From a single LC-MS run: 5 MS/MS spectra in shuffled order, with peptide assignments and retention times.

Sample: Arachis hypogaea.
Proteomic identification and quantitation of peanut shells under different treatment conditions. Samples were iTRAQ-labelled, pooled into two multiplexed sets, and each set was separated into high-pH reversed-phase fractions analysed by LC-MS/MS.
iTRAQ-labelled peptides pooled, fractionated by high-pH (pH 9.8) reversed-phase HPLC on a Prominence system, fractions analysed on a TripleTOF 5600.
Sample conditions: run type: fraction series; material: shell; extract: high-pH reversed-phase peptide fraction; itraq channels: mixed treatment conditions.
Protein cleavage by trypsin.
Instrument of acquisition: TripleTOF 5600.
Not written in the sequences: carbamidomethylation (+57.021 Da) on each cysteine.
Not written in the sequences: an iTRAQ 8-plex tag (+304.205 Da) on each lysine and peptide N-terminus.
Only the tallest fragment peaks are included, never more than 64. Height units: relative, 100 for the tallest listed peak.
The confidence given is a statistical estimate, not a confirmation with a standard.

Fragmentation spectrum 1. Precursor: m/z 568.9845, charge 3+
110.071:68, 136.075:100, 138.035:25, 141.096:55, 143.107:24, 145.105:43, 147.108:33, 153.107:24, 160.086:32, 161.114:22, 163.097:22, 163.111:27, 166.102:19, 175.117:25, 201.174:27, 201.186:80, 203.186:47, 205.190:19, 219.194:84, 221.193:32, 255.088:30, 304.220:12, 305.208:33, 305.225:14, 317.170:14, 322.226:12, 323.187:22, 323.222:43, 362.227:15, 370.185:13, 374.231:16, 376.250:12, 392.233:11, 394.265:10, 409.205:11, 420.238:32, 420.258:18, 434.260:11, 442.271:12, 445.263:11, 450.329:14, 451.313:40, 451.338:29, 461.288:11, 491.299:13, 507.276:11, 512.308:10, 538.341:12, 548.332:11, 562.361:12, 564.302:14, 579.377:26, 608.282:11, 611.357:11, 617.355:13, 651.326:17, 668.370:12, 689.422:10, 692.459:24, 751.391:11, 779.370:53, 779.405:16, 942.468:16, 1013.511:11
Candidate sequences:
  N(deam)GSSQYAIQK (prob. 99%)
Ion assignments:
110.071:68 [none], 136.075:100 [Imm-Y], 138.035:25 [none], 141.096:55 [none], 143.107:24 [none], 145.105:43 [none], 147.108:33 [none], 153.107:24 [none], 160.086:32 [none], 161.114:22 [none], 163.097:22 [none], 163.111:27 [none], 166.102:19 [none], 175.117:25 [none], 201.174:27 [none], 201.186:80 [none], 203.186:47 [none], 205.190:19 [none], 219.194:84 [none], 221.193:32 [none], 255.088:30 [none], 304.220:12 [none], 305.208:33 [none], 305.225:14 [none], 317.170:14 [none], 322.226:12 [none], 323.187:22 [none], 323.222:43 [none], 362.227:15 [none], 370.185:13 [none], 374.231:16 [none], 376.250:12 [none], 392.233:11 [none], 394.265:10 [none], 409.205:11 [none], 420.238:32 [b1], 420.258:18 [none], 434.260:11 [none], 442.271:12 [none], 445.263:11 [none], 450.329:14 [none], 451.313:40 [y1], 451.338:29 [none], 461.288:11 [none], 491.299:13 [none], 507.276:11 [none], 512.308:10 [none], 538.341:12 [none], 548.332:11 [none], 562.361:12 [y2-NH3], 564.302:14 [b3], 579.377:26 [y2], 608.282:11 [none], 611.357:11 [none], 617.355:13 [none], 651.326:17 [b4], 668.370:12 [none], 689.422:10 [none], 692.459:24 [y3], 751.391:11 [a5], 779.370:53 [b5], 779.405:16 [none], 942.468:16 [none], 1013.511:11 [none]
RT (min): 8.6

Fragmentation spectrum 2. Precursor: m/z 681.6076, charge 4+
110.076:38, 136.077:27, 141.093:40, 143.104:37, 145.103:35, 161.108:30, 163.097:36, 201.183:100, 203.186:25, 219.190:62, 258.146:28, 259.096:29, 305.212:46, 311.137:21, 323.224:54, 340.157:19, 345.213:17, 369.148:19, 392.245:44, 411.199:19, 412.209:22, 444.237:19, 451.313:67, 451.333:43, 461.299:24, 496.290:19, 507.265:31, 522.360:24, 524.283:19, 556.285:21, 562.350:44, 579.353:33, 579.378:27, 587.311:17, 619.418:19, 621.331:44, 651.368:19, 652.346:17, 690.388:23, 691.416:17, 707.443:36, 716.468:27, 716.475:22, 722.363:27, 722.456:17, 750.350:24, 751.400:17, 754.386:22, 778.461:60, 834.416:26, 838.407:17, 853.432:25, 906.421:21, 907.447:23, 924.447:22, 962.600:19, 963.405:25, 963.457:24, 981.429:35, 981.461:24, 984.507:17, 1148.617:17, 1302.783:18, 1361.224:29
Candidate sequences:
  SN(deam)NESSGPSGSLPQNAIAQQK (prob. 90%)
  SNN(deam)ESSGPSGSLPQNAIAQQK (prob. 10%)
Ion assignments (top candidate):
110.076:38 [none], 136.077:27 [none], 141.093:40 [none], 143.104:37 [none], 145.103:35 [none], 161.108:30 [none], 163.097:36 [none], 201.183:100 [none], 203.186:25 [none], 219.190:62 [none], 258.146:28 [none], 259.096:29 [none], 305.212:46 [none], 311.137:21 [none], 323.224:54 [none], 340.157:19 [internal PQN], 345.213:17 [none], 369.148:19 [none], 392.245:44 [b1], 411.199:19 [none], 412.209:22 [none], 444.237:19 [none], 451.313:67 [y1], 451.333:43 [none], 461.299:24 [none], 496.290:19 [none], 507.265:31 [b2], 522.360:24 [none], 524.283:19 [none], 556.285:21 [none], 562.350:44 [y2-NH3], 579.353:33 [none], 579.378:27 [y2], 587.311:17 [none], 619.418:19 [none], 621.331:44 [none], 651.368:19 [y9²⁺], 652.346:17 [none], 690.388:23 [y3-NH3], 691.416:17 [none], 707.443:36 [y3], 716.468:27 [none], 716.475:22 [none], 722.363:27 [none], 722.456:17 [none], 750.350:24 [b4], 751.400:17 [none], 754.386:22 [none], 778.461:60 [y4], 834.416:26 [none], 838.407:17 [none], 853.432:25 [none], 906.421:21 [b6-H2O], 907.447:23 [none], 924.447:22 [none], 962.600:19 [y6], 963.405:25 [b7-H2O], 963.457:24 [none], 981.429:35 [b7], 981.461:24 [none], 984.507:17 [none], 1148.617:17 [none], 1302.783:18 [none], 1361.224:29 [none]
RT (min): 11.4

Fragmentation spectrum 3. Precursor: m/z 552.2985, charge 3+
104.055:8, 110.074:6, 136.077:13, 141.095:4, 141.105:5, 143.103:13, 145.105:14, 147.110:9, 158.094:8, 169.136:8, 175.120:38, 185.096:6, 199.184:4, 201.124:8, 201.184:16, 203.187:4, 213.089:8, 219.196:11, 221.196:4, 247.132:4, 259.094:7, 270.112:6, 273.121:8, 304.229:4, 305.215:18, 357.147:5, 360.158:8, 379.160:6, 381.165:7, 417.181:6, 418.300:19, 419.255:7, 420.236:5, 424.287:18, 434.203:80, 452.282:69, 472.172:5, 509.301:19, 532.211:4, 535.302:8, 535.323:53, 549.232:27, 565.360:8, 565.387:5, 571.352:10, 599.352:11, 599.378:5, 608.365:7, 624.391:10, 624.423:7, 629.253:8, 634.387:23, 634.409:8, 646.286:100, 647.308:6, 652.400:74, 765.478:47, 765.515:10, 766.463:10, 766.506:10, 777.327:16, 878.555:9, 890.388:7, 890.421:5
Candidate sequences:
  FTVLLMPN(deam)GSDR (prob. 99%)
Ion assignments:
104.055:8 [Imm-M], 110.074:6 [none], 136.077:13 [none], 141.095:4 [none], 141.105:5 [none], 143.103:13 [none], 145.105:14 [none], 147.110:9 [none], 158.094:8 [y1-NH3], 169.136:8 [none], 175.120:38 [y1], 185.096:6 [none], 199.184:4 [none], 201.124:8 [internal TV], 201.184:16 [none], 203.187:4 [none], 213.089:8 [internal PN(deam)], 219.196:11 [none], 221.196:4 [none], 247.132:4 [none], 259.094:7 [none], 270.112:6 [internal PN(deam)G], 273.121:8 [y2-NH3], 304.229:4 [none], 305.215:18 [intact tag], 357.147:5 [none], 360.158:8 [y3-NH3], 379.160:6 [none], 381.165:7 [none], 417.181:6 [y4-NH3], 418.300:19 [none], 419.255:7 [none], 420.236:5 [none], 424.287:18 [a1], 434.203:80 [y4], 452.282:69 [b1], 472.172:5 [internal PN(deam)GSD], 509.301:19 [none], 532.211:4 [y5-NH3], 535.302:8 [none], 535.323:53 [b2-H2O], 549.232:27 [y5], 565.360:8 [none], 565.387:5 [none], 571.352:10 [none], 599.352:11 [none], 599.378:5 [none], 608.365:7 [none], 624.391:10 [a3], 624.423:7 [none], 629.253:8 [y6-NH3], 634.387:23 [b3-H2O], 634.409:8 [none], 646.286:100 [y6], 647.308:6 [none], 652.400:74 [b3], 765.478:47 [b4], 765.515:10 [none], 766.463:10 [none], 766.506:10 [none], 777.327:16 [y7], 878.555:9 [b5], 890.388:7 [y8], 890.421:5 [none]
RT (min): 41.1

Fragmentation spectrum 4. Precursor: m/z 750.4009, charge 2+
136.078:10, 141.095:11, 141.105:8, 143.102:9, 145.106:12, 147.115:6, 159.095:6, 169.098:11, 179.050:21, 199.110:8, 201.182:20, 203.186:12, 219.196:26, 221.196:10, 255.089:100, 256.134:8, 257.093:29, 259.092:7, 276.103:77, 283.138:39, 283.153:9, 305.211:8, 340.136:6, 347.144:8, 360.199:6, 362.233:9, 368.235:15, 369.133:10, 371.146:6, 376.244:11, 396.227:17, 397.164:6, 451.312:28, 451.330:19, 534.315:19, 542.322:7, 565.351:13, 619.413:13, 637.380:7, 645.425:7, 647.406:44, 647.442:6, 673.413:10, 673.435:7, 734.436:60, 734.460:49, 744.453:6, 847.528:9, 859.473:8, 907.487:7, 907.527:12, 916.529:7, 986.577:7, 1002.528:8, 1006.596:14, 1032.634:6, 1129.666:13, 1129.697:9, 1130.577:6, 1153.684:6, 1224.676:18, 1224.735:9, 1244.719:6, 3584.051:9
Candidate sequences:
  ATGIPYVFAPC (prob. 99%)
Ion assignments:
136.078:10 [Imm-Y], 141.095:11 [none], 141.105:8 [none], 143.102:9 [none], 145.106:12 [none], 147.115:6 [none], 159.095:6 [none], 169.098:11 [none], 179.050:21 [y1], 199.110:8 [none], 201.182:20 [none], 203.186:12 [none], 219.196:26 [none], 221.196:10 [none], 255.089:100 [none], 256.134:8 [none], 257.093:29 [none], 259.092:7 [none], 276.103:77 [y2], 283.138:39 [none], 283.153:9 [none], 305.211:8 [none], 340.136:6 [none], 347.144:8 [y3], 360.199:6 [none], 362.233:9 [none], 368.235:15 [none], 369.133:10 [none], 371.146:6 [none], 376.244:11 [b1], 396.227:17 [none], 397.164:6 [none], 451.312:28 [none], 451.330:19 [none], 534.315:19 [b3], 542.322:7 [none], 565.351:13 [none], 619.413:13 [a4], 637.380:7 [none], 645.425:7 [none], 647.406:44 [b4], 647.442:6 [none], 673.413:10 [none], 673.435:7 [none], 734.436:60 [none], 734.460:49 [none], 744.453:6 [b5], 847.528:9 [none], 859.473:8 [none], 907.487:7 [none], 907.527:12 [b6], 916.529:7 [none], 986.577:7 [none], 1002.528:8 [none], 1006.596:14 [b7], 1032.634:6 [none], 1129.666:13 [none], 1129.697:9 [none], 1130.577:6 [none], 1153.684:6 [b8], 1224.676:18 [b9], 1224.735:9 [none], 1244.719:6 [none], 3584.051:9 [none]
RT (min): 39.5

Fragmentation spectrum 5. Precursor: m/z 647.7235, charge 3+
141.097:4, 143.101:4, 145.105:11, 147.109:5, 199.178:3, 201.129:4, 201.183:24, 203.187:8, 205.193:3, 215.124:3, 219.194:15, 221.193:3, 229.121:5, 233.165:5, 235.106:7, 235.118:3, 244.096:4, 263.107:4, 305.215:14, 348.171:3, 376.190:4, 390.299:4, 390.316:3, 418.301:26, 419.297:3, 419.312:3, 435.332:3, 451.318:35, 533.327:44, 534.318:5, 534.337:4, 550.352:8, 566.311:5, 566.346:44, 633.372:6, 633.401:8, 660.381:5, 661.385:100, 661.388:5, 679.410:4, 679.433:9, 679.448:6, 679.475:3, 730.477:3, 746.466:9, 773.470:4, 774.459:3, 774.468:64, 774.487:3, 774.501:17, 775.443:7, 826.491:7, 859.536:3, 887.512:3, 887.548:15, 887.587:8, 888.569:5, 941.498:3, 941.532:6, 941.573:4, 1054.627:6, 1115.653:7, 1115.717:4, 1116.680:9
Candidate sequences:
  IN(deam)QLIIDFLDK (prob. 99%)
Ion assignments:
141.097:4 [none], 143.101:4 [none], 145.105:11 [none], 147.109:5 [none], 199.178:3 [none], 201.129:4 [none], 201.183:24 [none], 203.187:8 [none], 205.193:3 [none], 215.124:3 [none], 219.194:15 [none], 221.193:3 [none], 229.121:5 [internal ID], 233.165:5 [none], 235.106:7 [none], 235.118:3 [none], 244.096:4 [internal N(deam)Q], 263.107:4 [none], 305.215:14 [intact tag], 348.171:3 [none], 376.190:4 [internal IDF], 390.299:4 [a1], 390.316:3 [none], 418.301:26 [b1], 419.297:3 [none], 419.312:3 [none], 435.332:3 [none], 451.318:35 [y1], 533.327:44 [b2], 534.318:5 [none], 534.337:4 [none], 550.352:8 [none], 566.311:5 [none], 566.346:44 [y2], 633.372:6 [none], 633.401:8 [none], 660.381:5 [none], 661.385:100 [b3], 661.388:5 [none], 679.410:4 [none], 679.433:9 [y3], 679.448:6 [none], 679.475:3 [none], 730.477:3 [none], 746.466:9 [none], 773.470:4 [none], 774.459:3 [none], 774.468:64 [b4], 774.487:3 [none], 774.501:17 [none], 775.443:7 [none], 826.491:7 [y4], 859.536:3 [none], 887.512:3 [none], 887.548:15 [b5], 887.587:8 [none], 888.569:5 [none], 941.498:3 [none], 941.532:6 [y5], 941.573:4 [none], 1054.627:6 [y6], 1115.653:7 [b7], 1115.717:4 [none], 1116.680:9 [none]
RT (min): 62.0